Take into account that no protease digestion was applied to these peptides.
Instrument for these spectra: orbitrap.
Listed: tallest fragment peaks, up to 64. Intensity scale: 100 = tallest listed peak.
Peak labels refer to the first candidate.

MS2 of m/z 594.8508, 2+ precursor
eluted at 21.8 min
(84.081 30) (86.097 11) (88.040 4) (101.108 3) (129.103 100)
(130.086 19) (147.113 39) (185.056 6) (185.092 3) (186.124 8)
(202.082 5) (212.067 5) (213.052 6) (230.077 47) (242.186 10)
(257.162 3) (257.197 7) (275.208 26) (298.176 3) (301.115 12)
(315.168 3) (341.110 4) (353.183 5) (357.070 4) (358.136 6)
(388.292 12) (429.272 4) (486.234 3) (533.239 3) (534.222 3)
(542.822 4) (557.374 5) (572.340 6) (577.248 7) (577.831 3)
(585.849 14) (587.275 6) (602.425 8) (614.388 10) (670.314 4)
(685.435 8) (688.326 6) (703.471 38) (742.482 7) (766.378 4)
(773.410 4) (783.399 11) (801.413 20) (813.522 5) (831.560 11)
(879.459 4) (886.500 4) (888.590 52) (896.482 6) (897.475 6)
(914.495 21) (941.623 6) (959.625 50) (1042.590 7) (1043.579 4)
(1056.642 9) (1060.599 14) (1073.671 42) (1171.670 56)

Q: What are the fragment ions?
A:
y1: 147.11
y2: 275.21
y3: 388.29
y5: 602.43
y6: 703.47
y7: 831.56
y8: 888.59
y9: 959.63
y10: 1073.67
b2: 230.08
b3: 301.12
b4: 358.14
b5: 486.23
b6: 587.28
b7: 688.33
b8: 801.41
b9: 914.50
b10: 1042.59
y1-H2O: 129.10
y1-NH3: 130.09
y2-H2O: 257.20
y9-H2O: 941.62
y10-NH3: 1056.64
b2-H2O: 212.07
b2-NH3: 213.05
b4-NH3: 341.11
b7-H2O: 670.31
b8-H2O: 783.40
b9-H2O: 896.48
b9-NH3: 897.48
a1: 88.04
a2: 202.08
a8: 773.41
a9: 886.50
parent-H2O^2+: 585.85
int(GK): 186.12
int(LK): 242.19
int(AGK): 257.16
int(TTIL): 429.27
Imm-K-NH3: 84.08
Imm-L/I: 86.10
Imm-K: 101.11

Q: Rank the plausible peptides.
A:
* DNAGKTTILKK | 0.99

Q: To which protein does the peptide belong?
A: ADP-ribosylation factor-like protein 2 (ARL2, P36404), residues 25 to 35.